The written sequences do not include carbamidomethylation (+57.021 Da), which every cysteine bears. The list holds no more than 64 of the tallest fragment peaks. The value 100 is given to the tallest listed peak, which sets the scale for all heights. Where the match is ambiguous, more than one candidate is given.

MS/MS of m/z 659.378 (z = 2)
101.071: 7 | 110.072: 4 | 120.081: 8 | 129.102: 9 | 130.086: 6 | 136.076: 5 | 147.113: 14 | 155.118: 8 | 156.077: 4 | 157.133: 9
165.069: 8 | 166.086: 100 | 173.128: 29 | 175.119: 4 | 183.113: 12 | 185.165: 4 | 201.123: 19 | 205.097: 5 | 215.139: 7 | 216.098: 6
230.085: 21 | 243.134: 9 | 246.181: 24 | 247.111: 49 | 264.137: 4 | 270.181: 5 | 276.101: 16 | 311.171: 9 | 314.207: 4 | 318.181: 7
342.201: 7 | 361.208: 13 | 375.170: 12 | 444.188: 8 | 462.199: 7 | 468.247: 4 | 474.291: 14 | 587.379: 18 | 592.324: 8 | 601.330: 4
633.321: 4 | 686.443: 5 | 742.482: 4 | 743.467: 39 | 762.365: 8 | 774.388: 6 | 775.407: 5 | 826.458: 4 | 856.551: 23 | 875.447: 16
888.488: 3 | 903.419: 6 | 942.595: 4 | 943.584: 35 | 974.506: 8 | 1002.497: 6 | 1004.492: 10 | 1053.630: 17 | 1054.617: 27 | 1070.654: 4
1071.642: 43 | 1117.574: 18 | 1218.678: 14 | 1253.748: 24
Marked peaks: 147.113 [y1], 246.181 [y2], 361.208 [y3], 474.291 [y4], 587.379 [y5], 686.443 [y6], 743.467 [y7], 856.551 [y8], 943.584 [y9], 1071.642 [y10], 1218.678 [y11], 247.111 [b2], 375.170 [b3], 462.199 [b4], 129.102 [y1-18], 130.086 [y1-17], 1053.630 [y10-18], 1054.617 [y10-17], 601.330 [y11-17^2], 183.113 [b2-64], 311.171 [b3-64], 444.188 [b4-18], 173.128 [int SL-28], 201.123 [int SL], 216.098 [int QS], 270.181 [int LGV], 276.101 [int M[+15.9949]Q], 342.201 [int LLN[+0.9840]], 101.071 [immonium Q]
Suggested sequence: VM[+15.9949]QSLGVLLN[+0.9840]VK 99%
Mods: oxidation on M2 and deamidation on N10 | Formula: C58H104N14O18S | Monoisotopic mass: 1316.7374 Da | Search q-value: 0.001 | Stretches of unproven order: none

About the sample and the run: The sample is from Arabidopsis thaliana. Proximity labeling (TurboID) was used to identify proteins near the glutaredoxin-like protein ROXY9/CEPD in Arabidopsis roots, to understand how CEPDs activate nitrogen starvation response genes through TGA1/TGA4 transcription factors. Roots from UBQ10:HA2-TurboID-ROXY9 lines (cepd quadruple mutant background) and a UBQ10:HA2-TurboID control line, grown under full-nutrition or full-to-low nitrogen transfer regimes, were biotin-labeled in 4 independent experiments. Proteolysis was carried out with trypsin. Mass spectrometer: Q Exactive HF. Peaks come from MaxQuant's processed lists, in which most multiply charged fragments are given as 1+.